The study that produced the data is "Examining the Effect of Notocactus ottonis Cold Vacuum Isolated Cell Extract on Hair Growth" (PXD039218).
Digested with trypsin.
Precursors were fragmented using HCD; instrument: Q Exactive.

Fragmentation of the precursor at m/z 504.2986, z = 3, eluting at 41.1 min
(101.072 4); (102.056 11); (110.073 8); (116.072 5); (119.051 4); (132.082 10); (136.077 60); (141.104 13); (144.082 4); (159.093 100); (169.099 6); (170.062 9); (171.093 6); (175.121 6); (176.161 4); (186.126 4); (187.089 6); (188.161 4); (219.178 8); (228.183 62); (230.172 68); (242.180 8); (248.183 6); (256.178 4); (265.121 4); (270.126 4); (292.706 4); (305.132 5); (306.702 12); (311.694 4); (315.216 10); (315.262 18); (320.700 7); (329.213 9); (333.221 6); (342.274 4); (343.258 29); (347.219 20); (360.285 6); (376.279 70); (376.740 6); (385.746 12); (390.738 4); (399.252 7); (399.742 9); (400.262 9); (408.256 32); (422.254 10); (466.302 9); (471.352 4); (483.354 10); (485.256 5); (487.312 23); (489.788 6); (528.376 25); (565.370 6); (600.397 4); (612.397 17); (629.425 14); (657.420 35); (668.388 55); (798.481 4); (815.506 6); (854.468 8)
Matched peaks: y1 = 376.28 | y3 = 668.39 | y4 = 854.47 | b2 = 471.35 | b3 = 600.40 | b4 = 657.42 | b4^2+ = 329.21 | b5^2+ = 422.25 | y2-18 = 487.31 | b4-17^2+ = 320.70 | a4 = 629.43 | E immonium = 102.06 | Y immonium = 136.08 | W immonium = 159.09 | intact tag = 230.17
Candidate: K[+229.1629]IEGWYEK[+229.1629] (confidence 40%); alternatively [+229.1629]-KIEGWYEK[+229.1629] (confidence 15%)
Same sequence; the site is what is uncertain.
Measured neutral mass: 1509.874 Da